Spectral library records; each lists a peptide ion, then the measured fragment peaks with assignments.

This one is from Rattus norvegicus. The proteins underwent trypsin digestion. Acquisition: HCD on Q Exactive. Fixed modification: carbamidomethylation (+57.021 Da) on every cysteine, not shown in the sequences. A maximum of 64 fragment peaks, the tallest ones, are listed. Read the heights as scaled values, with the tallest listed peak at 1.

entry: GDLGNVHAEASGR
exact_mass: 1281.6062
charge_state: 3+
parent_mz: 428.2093
mz: [141.102, 145.060, 147.113, 149.045, 155.046, 158.093, 159.092, 167.056, 169.097, 170.060, 172.071, 173.056, 173.129, 175.119, 183.113, 186.124, 200.140, 201.123, 208.954, 225.043, 226.119, 237.135, 239.117, 240.135, 243.144, 244.129, 244.166, 252.135, 261.156, 283.140, 284.124, 285.155, 300.797, 301.151, 312.175, 315.167, 319.174, 332.193, 335.679, 341.019, 350.192, 359.028, 364.177, 380.202, 390.209, 408.201, 411.238, 412.217, 413.712, 420.206, 445.241, 490.735, 499.243, 501.249, 519.251, 556.275, 573.293, 590.288, 602.325, 670.351, 699.379, 708.328, 727.348, 728.339]
rel_int: [0.13, 0.14, 0.19, 0.11, 0.05, 0.12, 0.40, 0.10, 0.22, 0.65, 0.19, 0.17, 0.05, 0.28, 0.07, 0.07, 0.06, 0.23, 0.13, 0.05, 0.21, 0.09, 0.05, 0.06, 0.09, 0.14, 0.15, 0.06, 0.60, 0.37, 0.08, 0.11, 0.05, 0.12, 0.06, 0.06, 0.07, 0.18, 0.08, 0.16, 0.09, 1.00, 0.30, 0.09, 0.16, 0.10, 0.13, 0.08, 0.06, 0.05, 0.16, 0.05, 0.28, 0.06, 0.26, 0.07, 0.10, 0.67, 0.09, 0.56, 0.13, 0.06, 0.48, 0.13]
annotation: [null, "a2", null, null, "b2-H2O", "y1-NH3", null, null, null, null, null, "b2", null, "y1", null, null, null, null, null, null, null, null, null, null, null, null, null, null, null, null, null, "internal-LGN", null, null, null, null, "y3", null, null, null, null, null, "y7 2+", null, "y4", "internal-GNVH", null, null, "y8 2+", null, null, "y10-NH3 2+", "y10 2+", null, "y5", "b6", null, "y6", null, null, null, null, "y7", null]
Chance of being right: 99%

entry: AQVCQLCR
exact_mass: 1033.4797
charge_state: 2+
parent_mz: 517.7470
mz: [147.112, 157.097, 158.092, 159.076, 166.050, 175.086, 175.119, 183.076, 183.113, 200.103, 200.138, 214.053, 248.159, 254.150, 258.143, 260.198, 267.109, 271.175, 272.173, 288.203, 294.182, 299.171, 301.482, 303.999, 317.631, 335.150, 448.234, 490.264, 548.410, 552.135, 576.292, 736.319, 785.313, 835.393, 946.408, 947.437]
rel_int: [0.39, 0.08, 0.10, 0.11, 0.18, 0.09, 0.61, 0.51, 0.07, 1.00, 0.09, 0.11, 0.06, 0.07, 0.14, 0.19, 0.06, 0.07, 0.07, 0.51, 0.08, 0.09, 0.06, 0.06, 0.06, 0.18, 0.14, 0.09, 0.06, 0.07, 0.21, 0.97, 0.12, 1.00, 0.08, 0.07]
annotation: [null, null, "y1-NH3", null, null, null, "y1", "b2-NH3", null, "b2", null, null, null, null, null, null, null, "a3", null, null, null, "b3", null, null, null, "y2", "y3", null, null, null, "y4", "y5", null, "y6", null, null]
Chance of being right: 99%

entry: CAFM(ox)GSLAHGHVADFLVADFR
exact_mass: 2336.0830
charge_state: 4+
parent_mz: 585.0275
mz: [141.066, 143.082, 147.112, 157.134, 158.093, 167.093, 171.113, 173.128, 175.119, 183.113, 185.165, 199.181, 201.123, 201.143, 204.080, 214.087, 229.118, 232.076, 235.109, 242.149, 256.166, 260.197, 300.811, 305.162, 310.175, 322.187, 325.188, 339.203, 343.201, 344.200, 379.142, 437.213, 491.218, 508.251, 538.284, 545.339, 593.246, 607.319, 625.324, 626.318, 692.412, 693.412, 695.411, 703.807, 705.830, 714.455, 720.404, 735.811, 762.366, 762.873, 772.390, 813.518, 824.451, 825.456, 867.392, 894.471, 910.474, 911.482, 912.482, 945.454, 1025.568, 1092.493, 1101.469, 1129.524]
rel_int: [0.06, 0.16, 0.18, 0.06, 0.04, 0.04, 0.05, 0.06, 0.21, 0.17, 0.07, 0.06, 0.80, 0.06, 0.21, 0.05, 0.17, 0.18, 0.07, 0.07, 0.09, 0.05, 0.05, 0.07, 0.17, 0.90, 0.05, 0.06, 0.05, 0.06, 0.14, 0.10, 0.05, 0.44, 0.05, 0.17, 0.05, 0.52, 0.15, 0.05, 0.23, 0.32, 0.04, 0.06, 0.09, 0.05, 0.13, 0.08, 0.05, 0.09, 0.16, 0.05, 0.17, 0.32, 0.07, 0.05, 0.11, 0.33, 1.00, 0.05, 0.13, 0.06, 0.06, 0.07]
annotation: [null, null, null, null, "y1-NH3", null, null, null, "y1", null, null, null, null, null, "a2", null, null, "b2", null, null, null, null, null, "y2-NH3", null, "y2", null, null, null, null, "b3", "y3", null, "y4", null, null, "b11 2+", "y5", null, null, null, null, null, null, null, null, "y6", "b14 2+", null, null, null, null, null, null, null, null, null, null, null, null, null, null, null, null]
Chance of being right: 99%

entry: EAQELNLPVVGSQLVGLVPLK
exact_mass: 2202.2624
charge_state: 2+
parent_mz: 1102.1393
mz: [147.113, 156.200, 183.077, 183.149, 197.129, 200.103, 211.145, 228.134, 241.081, 243.134, 258.108, 260.197, 311.135, 329.145, 339.166, 341.218, 354.166, 357.179, 357.249, 371.192, 397.208, 440.177, 442.225, 456.318, 458.187, 468.205, 470.267, 485.267, 526.250, 543.277, 553.260, 568.309, 571.271, 581.293, 584.345, 626.423, 640.289, 655.380, 667.299, 668.288, 681.393, 685.314, 725.491, 753.376, 754.447, 763.348, 780.395, 781.365, 798.399, 837.483, 838.601, 853.517, 922.580, 950.566, 1049.635, 1053.668, 1110.687, 1162.721, 1209.755, 1308.829, 1405.875, 1518.963, 1633.005, 1746.098]
rel_int: [0.04, 0.03, 0.04, 0.04, 0.04, 0.05, 0.04, 0.06, 0.05, 0.03, 0.13, 0.03, 0.17, 0.13, 0.03, 0.03, 0.04, 0.06, 0.34, 0.06, 0.03, 0.16, 0.03, 0.08, 0.13, 0.03, 0.03, 0.03, 0.04, 0.04, 0.07, 0.03, 0.09, 0.05, 0.02, 0.12, 0.03, 0.05, 0.04, 0.10, 0.07, 0.12, 0.05, 0.04, 0.08, 0.02, 0.11, 0.10, 0.24, 0.05, 0.03, 0.04, 0.02, 0.13, 0.19, 0.04, 0.22, 0.02, 0.11, 0.03, 1.00, 0.12, 0.15, 0.04]
annotation: ["y1", null, "b2-H2O", "internal-LP-CO", "internal-PV", "internal-AQ", "internal-LP", "internal-LN", null, "internal-EL", "internal-QE", "y2", "b3-H2O", "b3", "internal-ELN-H2O", "internal-LNL", null, "internal-ELN", "y3", "internal-QEL", null, "b4-H2O", null, "y4", "b4", null, null, null, null, "a5", "b5-H2O", "internal-PVVGSQ", "b5", null, null, "y6", null, null, "b6-H2O", "b6-NH3", null, "b6", "y7", null, null, null, "b7-H2O", "b7-NH3", "b7", null, null, null, null, null, null, "y10", "y11", null, "y12", "y13", "y14", "y15", "y16", "y17"]
Chance of being right: 99%

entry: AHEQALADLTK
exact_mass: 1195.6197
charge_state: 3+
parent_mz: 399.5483
mz: [141.102, 147.113, 157.134, 158.092, 166.062, 169.133, 173.128, 175.119, 181.061, 183.149, 185.128, 186.125, 197.129, 209.104, 211.144, 223.155, 225.196, 231.114, 232.114, 232.141, 244.166, 245.626, 248.160, 251.151, 255.145, 272.172, 273.135, 274.188, 279.144, 284.102, 288.202, 301.129, 306.167, 307.139, 318.204, 325.150, 338.145, 343.687, 359.203, 361.183, 361.244, 381.698, 385.255, 388.231, 390.703, 414.212, 426.245, 466.203, 474.267, 476.270, 488.245, 490.244, 494.200, 498.339, 525.313, 537.240, 547.308, 569.340, 589.311, 596.280, 622.367, 660.391, 686.365, 701.399]
rel_int: [0.07, 0.27, 0.09, 0.08, 0.11, 0.64, 0.22, 0.33, 0.13, 0.12, 0.08, 0.07, 0.30, 0.16, 0.18, 0.07, 0.10, 0.15, 0.07, 0.20, 0.14, 0.10, 0.18, 0.12, 0.07, 0.06, 0.09, 0.07, 0.21, 0.10, 0.11, 0.23, 0.09, 0.37, 0.16, 0.08, 0.11, 0.13, 0.19, 0.33, 0.10, 0.15, 0.16, 0.08, 0.25, 0.07, 0.32, 0.20, 0.58, 0.15, 0.09, 1.00, 0.07, 0.46, 0.10, 0.34, 0.32, 0.08, 0.20, 0.10, 0.23, 0.08, 0.33, 0.09]
annotation: [null, "y1", null, null, null, null, null, null, null, null, null, null, null, "b2", null, null, null, null, null, null, null, null, "y2", null, null, null, null, null, null, null, null, null, null, null, null, null, "b3", null, null, "b7 2+", "y3", null, null, null, null, null, null, "b4", null, "y4", null, null, null, null, null, "b5", "y5", null, null, null, null, "y6", null, null]
Chance of being right: 99%